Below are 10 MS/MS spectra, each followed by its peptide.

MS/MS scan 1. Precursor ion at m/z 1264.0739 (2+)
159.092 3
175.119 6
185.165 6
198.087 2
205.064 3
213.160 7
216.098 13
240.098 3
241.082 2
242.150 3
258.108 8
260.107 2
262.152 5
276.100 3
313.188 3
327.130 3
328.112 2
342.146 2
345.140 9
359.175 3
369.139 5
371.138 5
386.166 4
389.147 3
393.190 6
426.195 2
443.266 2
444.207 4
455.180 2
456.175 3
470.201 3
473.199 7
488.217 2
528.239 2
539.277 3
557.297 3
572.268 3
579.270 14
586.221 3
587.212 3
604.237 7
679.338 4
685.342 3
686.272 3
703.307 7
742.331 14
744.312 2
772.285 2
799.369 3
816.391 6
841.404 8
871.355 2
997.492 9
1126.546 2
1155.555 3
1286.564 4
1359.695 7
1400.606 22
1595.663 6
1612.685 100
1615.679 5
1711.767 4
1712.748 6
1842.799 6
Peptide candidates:
- IVSQEQMVPDNC[Carbamidomethyl]EGVVYWMSR (99%)
Modified residues: carbamidomethylation on C12; Theoretical neutral mass: 2526.1342 Da; Bonds covered: 15 of 20; Species: Spodoptera frugiperda; Residues whose order the peaks leave open: I1-V2, S3-E5, P9-D10, G14-V15
Explained peaks: y13+ 1612.685 | y11+ 1400.606 | y4+ 579.270 | y5+ 742.331 | int(SQ) 216.098 | y8+ 997.492 | int(SQE) 345.140 | y6+ 841.404 | int(QE) 258.108 | int(SQEQ) 473.199 | b2+ 213.160 | y3+ 393.190 | b7+ 816.391 | y15+ 1842.799 | y1+ 175.119 | a2+ 185.165 | y13-NH3+ 1595.663 | y2+ 262.152 | int(EQM-H2O) 371.138 | y14+ 1711.767 | int(QEQ) 386.166 | int(VSQE) 444.207 | y10+ 1286.564 | int(EQM) 389.147 | int(PDN) 327.130 | b5+ 557.297 | b7-NH3+ 799.369 | int(QMV) 359.175 | immonium W 159.092 | int(QE-H2O) 240.098 | b5-H2O+ 539.277 | int(EQMV) 488.217 | int(VPDN) 426.195 | y9+ 1126.546 | int(QM) 260.107 | int(SQ-H2O) 198.087

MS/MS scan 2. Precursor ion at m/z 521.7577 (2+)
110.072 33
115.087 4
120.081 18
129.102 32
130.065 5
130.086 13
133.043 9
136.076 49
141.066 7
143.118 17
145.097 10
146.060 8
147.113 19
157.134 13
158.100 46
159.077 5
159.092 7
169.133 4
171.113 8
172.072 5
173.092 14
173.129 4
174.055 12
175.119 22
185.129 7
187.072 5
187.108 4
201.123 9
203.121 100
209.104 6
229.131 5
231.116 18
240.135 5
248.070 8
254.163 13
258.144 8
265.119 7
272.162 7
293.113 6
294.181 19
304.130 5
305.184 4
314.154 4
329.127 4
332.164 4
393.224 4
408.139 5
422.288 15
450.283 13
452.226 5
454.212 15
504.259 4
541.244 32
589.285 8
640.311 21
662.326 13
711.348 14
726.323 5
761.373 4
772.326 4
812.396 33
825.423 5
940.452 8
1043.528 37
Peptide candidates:
- MVTAVSC[Carbamidomethyl]FK (99%)
Modified residues: carbamidomethylation on C7; Theoretical neutral mass: 1041.4987 Da; Bonds covered: 7 of 8; Residues whose order the peaks leave open: M1-V2
Explained peaks: a2+ 203.121 | y7+ 812.396 | y4+ 541.244 | y1-H2O+ 129.102 | y5+ 640.311 | y1+ 147.113 | y2+ 294.181 | immonium F 120.081 | b2+ 231.116 | y3+ 454.212 | y6+ 711.348 | y1-NH3+ 130.086 | immonium C(cam) 133.043 | int(AVS) 258.144 | int(VTA) 272.162 | int(AVS-H2O) 240.135 | b3-H2O+ 314.154 | b3+ 332.164

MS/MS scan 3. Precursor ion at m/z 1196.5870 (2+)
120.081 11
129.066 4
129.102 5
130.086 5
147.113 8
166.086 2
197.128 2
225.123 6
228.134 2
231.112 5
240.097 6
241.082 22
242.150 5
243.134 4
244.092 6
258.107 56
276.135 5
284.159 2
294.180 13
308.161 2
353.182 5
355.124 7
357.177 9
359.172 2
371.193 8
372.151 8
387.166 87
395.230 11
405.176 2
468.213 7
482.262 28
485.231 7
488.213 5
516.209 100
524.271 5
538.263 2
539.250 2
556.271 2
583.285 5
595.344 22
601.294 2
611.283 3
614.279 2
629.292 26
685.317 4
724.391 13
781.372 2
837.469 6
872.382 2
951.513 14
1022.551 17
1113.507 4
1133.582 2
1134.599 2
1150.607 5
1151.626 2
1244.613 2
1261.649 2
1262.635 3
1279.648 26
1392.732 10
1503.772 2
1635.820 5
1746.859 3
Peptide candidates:
- [Gln->pyro-Glu]-QFQELQDQIEQANLELSTFK (99%)
Modified residues: cyclisation to pyroglutamate on the N-terminus; Theoretical neutral mass: 2391.1594 Da; Bonds covered: 17 of 19; Residues whose order the peaks leave open: Q1-Q3
Explained peaks: b4+ 516.209 | b3+ 387.166 | int(QE) 258.107 | y4+ 482.262 | y11+ 1279.648 | b5+ 629.292 | y5+ 595.344 | y9+ 1022.551 | y8+ 951.513 | y6+ 724.391 | y2+ 294.180 | immonium F 120.081 | y3+ 395.230 | y12+ 1392.732 | int(LQD) 357.177 | int(QEL) 371.193 | int(QDQ) 372.151 | y1+ 147.113 | int(LQDQ) 485.231 | y7+ 837.469 | int(QE-H2O) 240.097 | int(QD) 244.092 | int(EL-H2O) 225.123 | y10+ 1150.607 | int(QEL-H2O) 353.182 | int(FQ) 276.135 | a2+ 231.112 | int(LQ) 242.150 | y14+ 1635.820 | y1-NH3+ 130.086 | y1-H2O+ 129.102 | a4+ 488.213 | int(EL) 243.134 | y11-NH3+ 1262.635 | y15-NH3+ 1746.859 | b5-H2O+ 611.283 | int(NL) 228.134 | y11-H2O+ 1261.649 | a3+ 359.172 | y10-NH3+ 1133.582 | b7+ 872.382 | y13-NH3+ 1503.772 | a5+ 601.294 | int(FQE) 405.176

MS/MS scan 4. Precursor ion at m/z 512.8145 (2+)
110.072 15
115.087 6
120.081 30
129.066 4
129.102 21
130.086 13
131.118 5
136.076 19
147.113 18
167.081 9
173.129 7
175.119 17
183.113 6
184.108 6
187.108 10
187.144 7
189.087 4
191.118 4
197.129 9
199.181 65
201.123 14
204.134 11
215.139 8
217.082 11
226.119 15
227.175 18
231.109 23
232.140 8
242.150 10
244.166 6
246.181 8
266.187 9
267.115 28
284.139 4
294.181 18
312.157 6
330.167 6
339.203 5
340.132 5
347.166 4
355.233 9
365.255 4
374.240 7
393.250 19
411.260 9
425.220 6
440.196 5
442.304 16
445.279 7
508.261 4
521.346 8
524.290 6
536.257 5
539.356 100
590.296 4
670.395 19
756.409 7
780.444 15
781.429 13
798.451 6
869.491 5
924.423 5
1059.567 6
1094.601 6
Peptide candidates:
- LLQMPPVVK (99%)
Modified residues: none; Theoretical neutral mass: 1023.6151 Da; Bonds covered: 6 of 8; Residues whose order the peaks leave open: P6-V7
Explained peaks: y5+ 539.356 | a2+ 199.181 | y1-H2O+ 129.102 | int(PPVV) 393.250 | y6+ 670.395 | y1+ 147.113 | int(PPV) 294.181 | b2+ 227.175 | y4+ 442.304 | y7-NH3+ 781.429 | y1-NH3+ 130.086 | b3+ 355.233 | y2+ 246.181 | int(MPPV) 425.220 | y7+ 798.451

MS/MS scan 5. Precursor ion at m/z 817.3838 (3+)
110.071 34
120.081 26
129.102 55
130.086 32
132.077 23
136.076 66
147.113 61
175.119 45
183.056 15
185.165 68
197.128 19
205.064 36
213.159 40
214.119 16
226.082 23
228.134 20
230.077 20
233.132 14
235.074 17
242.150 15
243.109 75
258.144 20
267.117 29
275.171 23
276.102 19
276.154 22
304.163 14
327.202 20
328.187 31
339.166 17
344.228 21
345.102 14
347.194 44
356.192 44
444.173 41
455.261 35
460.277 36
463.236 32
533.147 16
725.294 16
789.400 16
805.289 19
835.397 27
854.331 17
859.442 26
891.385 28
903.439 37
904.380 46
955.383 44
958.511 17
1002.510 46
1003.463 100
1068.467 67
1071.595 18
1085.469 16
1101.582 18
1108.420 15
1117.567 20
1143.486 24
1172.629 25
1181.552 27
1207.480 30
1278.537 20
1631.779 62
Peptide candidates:
- YMNGHSDVVM[Oxidation]GAAVVNDDVIAEK (95%)
Modified residues: oxidation on M10; Theoretical neutral mass: 2449.1254 Da; Bonds covered: 11 of 22; Species: Spodoptera frugiperda; Residues whose order the peaks leave open: Y1-D7, V8-G11, D17-V19
Explained peaks: immonium Y 136.076 | y1+ 147.113 | y1-H2O+ 129.102 | y9+ 1002.510 | y3+ 347.194 | b8-NH3++ 444.173 | y8+ 903.439 | y4+ 460.277 | immonium H 110.071 | y1-NH3+ 130.086 | int(DVI) 328.187 | b11+ 1207.480 | a2+ 267.117 | y11+ 1172.629 | b11-CH4SO+ 1143.486 | y2+ 276.154 | y2-H2O+ 258.144 | b12+ 1278.537 | b7+ 805.289 | int(M[Oxidation]GA) 276.102 | y10+ 1101.582 | y7+ 789.400 | int(AAV) 242.150 | int(NDD) 345.102

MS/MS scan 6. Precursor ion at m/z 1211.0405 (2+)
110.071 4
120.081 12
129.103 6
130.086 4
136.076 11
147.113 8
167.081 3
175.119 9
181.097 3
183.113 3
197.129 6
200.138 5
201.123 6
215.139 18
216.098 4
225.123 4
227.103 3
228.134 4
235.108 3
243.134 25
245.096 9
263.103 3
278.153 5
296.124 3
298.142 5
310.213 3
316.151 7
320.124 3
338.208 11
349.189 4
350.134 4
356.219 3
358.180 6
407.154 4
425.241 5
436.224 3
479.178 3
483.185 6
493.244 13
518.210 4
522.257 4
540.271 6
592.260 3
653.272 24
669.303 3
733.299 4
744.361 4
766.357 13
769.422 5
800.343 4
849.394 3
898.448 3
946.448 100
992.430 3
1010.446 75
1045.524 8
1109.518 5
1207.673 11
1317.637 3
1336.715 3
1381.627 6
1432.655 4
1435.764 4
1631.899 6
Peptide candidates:
- ELLSDFGYDGNTVPM[Oxidation]IC[Carbamidomethyl]GSAMK (99%)
Modified residues: oxidation on M15 and carbamidomethylation on C17; Theoretical neutral mass: 2420.0698 Da; Bonds covered: 12 of 21; Residues whose order the peaks leave open: E1-L2, S4-D9, G10-T12, P14-M15
Explained peaks: y9-CH4SO+ 946.448 | y9+ 1010.446 | b2+ 243.134 | y6+ 653.272 | a2+ 215.139 | y5+ 493.244 | y7+ 766.357 | immonium F 120.081 | b3-H2O+ 338.208 | immonium Y 136.076 | int(PM[Oxidation]) 245.096 | y1+ 147.113 | y10-CH4SO+ 1045.524 | int(LSD) 316.151 | int(LS) 201.123 | y13+ 1381.627 | b5-H2O+ 540.271 | int(DFGY) 483.185 | int(PM[Oxidation]I) 358.180 | y1-H2O+ 129.103 | int(VP) 197.129 | int(LSD-H2O) 298.142 | b4-H2O+ 425.241 | y2+ 278.153 | y10+ 1109.518 | y3+ 349.189 | int(SDFG) 407.154 | b2-H2O+ 225.123 | y14-CH4SO+ 1432.655 | int(NT) 216.098 | int(SDF) 350.134 | y1-NH3+ 130.086 | b7-H2O+ 744.361 | int(PM[Oxidation]IC[Carbamidomethyl]) 518.210 | int(LS-H2O) 183.113 | int(DFG) 320.124 | y4+ 436.224 | int(DF-CO) 235.108 | y9-H2O+ 992.430 | int(DF) 263.103 | b3+ 356.219 | y13-CH4SO+ 1317.637 | y8-CH4SO+ 849.394

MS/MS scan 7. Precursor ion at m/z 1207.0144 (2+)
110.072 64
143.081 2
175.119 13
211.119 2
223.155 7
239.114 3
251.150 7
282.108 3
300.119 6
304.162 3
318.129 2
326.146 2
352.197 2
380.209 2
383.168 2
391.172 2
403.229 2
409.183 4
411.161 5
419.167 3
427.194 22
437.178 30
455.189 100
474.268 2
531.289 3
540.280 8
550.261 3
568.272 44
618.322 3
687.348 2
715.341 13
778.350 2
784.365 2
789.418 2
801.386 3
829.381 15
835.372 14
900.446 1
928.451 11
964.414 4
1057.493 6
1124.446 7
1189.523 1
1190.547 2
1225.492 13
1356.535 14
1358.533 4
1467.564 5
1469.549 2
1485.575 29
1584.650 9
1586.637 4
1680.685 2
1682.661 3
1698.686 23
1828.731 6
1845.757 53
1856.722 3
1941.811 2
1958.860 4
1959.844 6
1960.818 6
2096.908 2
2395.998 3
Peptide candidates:
- [Acetyl]-SSTHIFNVEMTC[Carbamidomethyl]EGC[Carbamidomethyl]SGAVER (99%)
Modified residues: acetylation on the N-terminus, carbamidomethylation on C12 and carbamidomethylation on C15; Theoretical neutral mass: 2412.0144 Da; Bonds covered: 18 of 20; Residues whose order the peaks leave open: S1-T3
Explained peaks: b4+ 455.189 | immonium H 110.072 | y16+ 1845.757 | b5+ 568.272 | b4-H2O+ 437.178 | y13+ 1485.575 | y15+ 1698.686 | a4+ 427.194 | b7+ 829.381 | y8+ 835.372 | y12+ 1356.535 | y11+ 1225.492 | b6+ 715.341 | y1+ 175.119 | b8+ 928.451 | y14+ 1584.650 | a5+ 540.280 | y10+ 1124.446 | int(HI-CO) 223.155 | int(HI) 251.150 | b3-H2O+ 300.119 | b9+ 1057.493 | y16-NH3+ 1828.731 | y13-H2O+ 1467.564 | y9+ 964.414 | y6+ 618.322 | b5-H2O+ 550.261 | y5+ 531.289 | a7+ 801.386 | int(TH) 239.114 | y2+ 304.162 | int(TH-CO) 211.119 | y3+ 403.229 | int(STH) 326.146 | a6+ 687.348 | y15-H2O+ 1680.685 | y7+ 778.350 | y4+ 474.268 | b3+ 318.129 | int(THI) 352.197 | y17-NH3+ 1941.811

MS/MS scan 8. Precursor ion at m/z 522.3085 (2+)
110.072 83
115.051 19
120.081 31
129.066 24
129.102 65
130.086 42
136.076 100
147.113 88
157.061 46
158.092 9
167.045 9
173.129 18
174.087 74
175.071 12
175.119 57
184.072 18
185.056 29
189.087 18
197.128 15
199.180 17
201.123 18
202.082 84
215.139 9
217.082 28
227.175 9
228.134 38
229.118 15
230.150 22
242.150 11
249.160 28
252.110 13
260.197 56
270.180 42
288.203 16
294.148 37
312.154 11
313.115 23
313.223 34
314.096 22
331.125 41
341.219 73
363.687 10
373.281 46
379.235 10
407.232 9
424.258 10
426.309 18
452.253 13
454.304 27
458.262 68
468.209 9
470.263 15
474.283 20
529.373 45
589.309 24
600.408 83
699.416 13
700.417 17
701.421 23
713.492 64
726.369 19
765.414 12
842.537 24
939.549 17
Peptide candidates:
- NSELAGVLIK (99%)
Modified residues: none; Theoretical neutral mass: 1042.6023 Da; Bonds covered: 7 of 9; Residues whose order the peaks leave open: N1-S2, G6-V7
Explained peaks: y1+ 147.113 | b2+ 202.082 | y6+ 600.408 | a2+ 174.087 | int(LAGV) 341.219 | y1-H2O+ 129.102 | y7+ 713.492 | y2+ 260.197 | y3+ 373.281 | y5+ 529.373 | int(GVL) 270.180 | y1-NH3+ 130.086 | b3+ 331.125 | int(AGV) 228.134 | b2-NH3+ 185.056 | y8+ 842.537 | b3-H2O+ 313.115 | b3-NH3+ 314.096 | b2-H2O+ 184.072 | int(LAG) 242.150

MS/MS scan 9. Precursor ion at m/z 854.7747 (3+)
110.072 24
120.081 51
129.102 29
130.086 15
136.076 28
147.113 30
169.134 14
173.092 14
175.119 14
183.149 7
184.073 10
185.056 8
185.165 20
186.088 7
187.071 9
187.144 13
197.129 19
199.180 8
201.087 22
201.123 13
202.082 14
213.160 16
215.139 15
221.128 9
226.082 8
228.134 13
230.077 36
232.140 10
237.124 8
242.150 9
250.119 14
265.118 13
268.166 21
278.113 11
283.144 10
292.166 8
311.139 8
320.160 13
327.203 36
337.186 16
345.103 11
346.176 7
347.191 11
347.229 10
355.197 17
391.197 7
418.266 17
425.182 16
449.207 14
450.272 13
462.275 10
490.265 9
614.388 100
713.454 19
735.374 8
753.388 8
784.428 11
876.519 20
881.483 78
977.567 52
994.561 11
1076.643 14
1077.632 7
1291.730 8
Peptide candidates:
- NDDEDSAHKLFTLVTYVPVASIK (90%)
Modified residues: none; Theoretical neutral mass: 2561.3013 Da; Bonds covered: 10 of 22; Residues whose order the peaks leave open: N1-D2, E4-L13, P18-V19, S21-I22
Explained peaks: y6+ 614.388 | y9+ 977.567 | immonium F 120.081 | b2+ 230.077 | y1+ 147.113 | y1-H2O+ 129.102 | immonium Y 136.076 | immonium H 110.072 | int(PVA) 268.166 | y8+ 876.519 | int(LV-CO) 185.165 | int(VP) 197.129 | y7+ 713.454 | int(PVAS) 355.197 | y4+ 418.266 | int(LV) 213.160 | int(TL) 215.139 | y1-NH3+ 130.086 | int(VP-CO) 169.134 | y10+ 1076.643 | a2+ 202.082 | int(TL-CO) 187.144 | int(TY) 265.118 | y4-NH3++ 201.123 | b3+ 345.103 | y3+ 347.229 | int(TY-CO) 237.124

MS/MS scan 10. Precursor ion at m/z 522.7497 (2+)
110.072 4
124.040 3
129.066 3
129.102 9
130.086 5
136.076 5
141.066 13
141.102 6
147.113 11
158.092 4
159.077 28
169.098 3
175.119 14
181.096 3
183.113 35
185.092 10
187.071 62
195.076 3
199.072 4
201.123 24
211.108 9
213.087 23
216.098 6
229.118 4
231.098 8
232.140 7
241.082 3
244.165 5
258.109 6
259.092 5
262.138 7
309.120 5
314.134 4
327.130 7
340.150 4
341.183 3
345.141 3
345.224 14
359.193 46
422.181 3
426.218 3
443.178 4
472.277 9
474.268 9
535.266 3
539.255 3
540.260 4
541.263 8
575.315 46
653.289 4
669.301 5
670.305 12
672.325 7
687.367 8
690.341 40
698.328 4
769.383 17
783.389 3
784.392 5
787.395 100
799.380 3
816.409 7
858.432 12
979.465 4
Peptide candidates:
- GEAPDTEIGR (99%)
Modified residues: none; Theoretical neutral mass: 1043.4884 Da; Bonds covered: 8 of 9; Residues whose order the peaks leave open: G1-E2
Explained peaks: y7+ 787.395 | b2+ 187.071 | y5+ 575.315 | y6+ 690.341 | a2+ 159.077 | int(PD) 213.087 | y7-H2O+ 769.383 | y3+ 345.224 | y1+ 175.119 | y8+ 858.432 | int(PD-CO) 185.092 | y4+ 474.268 | int(TE) 231.098 | y2+ 232.140 | y6-H2O+ 672.325 | int(AP-CO) 141.102 | b3+ 258.109 | int(PDTE) 443.178 | int(PDT) 314.134 | y1-NH3+ 158.092 | int(AP) 169.098

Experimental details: The study covers Spodoptera frugiperda and Trichoplusia ni. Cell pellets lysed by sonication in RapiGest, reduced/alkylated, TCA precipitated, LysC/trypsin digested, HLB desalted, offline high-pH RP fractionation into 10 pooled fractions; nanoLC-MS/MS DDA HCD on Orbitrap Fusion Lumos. The peptides result from digestion with trypsin. Peaks come from MaxQuant's processed lists, in which most multiply charged fragments are given as 1+.